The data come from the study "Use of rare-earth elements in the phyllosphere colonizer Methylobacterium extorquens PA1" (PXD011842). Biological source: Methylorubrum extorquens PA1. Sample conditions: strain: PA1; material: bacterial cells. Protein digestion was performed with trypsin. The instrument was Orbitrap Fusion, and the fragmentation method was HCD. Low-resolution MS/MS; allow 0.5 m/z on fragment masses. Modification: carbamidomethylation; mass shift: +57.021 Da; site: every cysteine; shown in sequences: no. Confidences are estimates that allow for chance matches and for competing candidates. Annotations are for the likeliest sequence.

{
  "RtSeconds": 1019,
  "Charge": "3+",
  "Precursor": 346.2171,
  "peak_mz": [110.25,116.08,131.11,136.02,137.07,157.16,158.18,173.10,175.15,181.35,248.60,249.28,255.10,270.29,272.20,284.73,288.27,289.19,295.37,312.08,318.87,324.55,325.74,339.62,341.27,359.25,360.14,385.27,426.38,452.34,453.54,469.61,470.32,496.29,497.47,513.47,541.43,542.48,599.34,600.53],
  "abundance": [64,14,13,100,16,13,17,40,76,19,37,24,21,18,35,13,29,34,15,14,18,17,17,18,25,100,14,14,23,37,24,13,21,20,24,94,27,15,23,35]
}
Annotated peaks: y(1) at 175.15, y(2) at 288.27, y(3) at 359.25, y(4) at 496.29, y(4)++ at 248.60, b(4) at 470.32, b(5) at 541.43, y(1)-H2O at 157.16, b(4)-H2O at 452.34, b(2) or y(2)-H2O at 270.29, a(3) or y(3)-H2O at 341.27, immonium H at 110.25, y(3) isotope at 360.14
Likeliest peptide: LRVTAHALR
Estimated confidence: very strong
PTMs: none; Chemical formula: C45H81N17O11; Error: -0.7 ppm; Backbone bonds with an ion: 5 of 8; Protein match: Large ribosomal subunit protein bL28 (rpmB, A9W6T5); Taxon: Methylorubrum extorquens; Measured neutral mass: 1035.629 Da